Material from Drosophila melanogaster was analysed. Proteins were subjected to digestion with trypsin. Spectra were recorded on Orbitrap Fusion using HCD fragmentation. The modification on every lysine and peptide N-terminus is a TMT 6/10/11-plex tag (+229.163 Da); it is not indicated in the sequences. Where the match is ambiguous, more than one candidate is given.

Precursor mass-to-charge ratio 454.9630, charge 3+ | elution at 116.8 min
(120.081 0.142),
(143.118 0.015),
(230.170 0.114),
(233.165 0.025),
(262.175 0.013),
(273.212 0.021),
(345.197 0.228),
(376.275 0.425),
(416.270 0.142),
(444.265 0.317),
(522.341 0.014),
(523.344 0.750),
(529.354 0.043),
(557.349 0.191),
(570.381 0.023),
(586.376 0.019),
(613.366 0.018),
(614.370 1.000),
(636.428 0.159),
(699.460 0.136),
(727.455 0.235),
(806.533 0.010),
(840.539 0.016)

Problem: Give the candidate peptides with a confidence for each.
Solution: DVIGIIFK (0.99)

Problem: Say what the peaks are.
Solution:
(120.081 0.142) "F immonium",
(143.118 0.015) "none",
(230.170 0.114) "cleaved tag",
(233.165 0.025) "none",
(262.175 0.013) "y2 2+",
(273.212 0.021) "none",
(345.197 0.228) "b1",
(376.275 0.425) "y1",
(416.270 0.142) "a2",
(444.265 0.317) "b2",
(522.341 0.014) "none",
(523.344 0.750) "y2",
(529.354 0.043) "a3",
(557.349 0.191) "b3",
(570.381 0.023) "none",
(586.376 0.019) "a4",
(613.366 0.018) "none",
(614.370 1.000) "b4",
(636.428 0.159) "y3",
(699.460 0.136) "a5",
(727.455 0.235) "b5",
(806.533 0.010) "y5",
(840.539 0.016) "b6"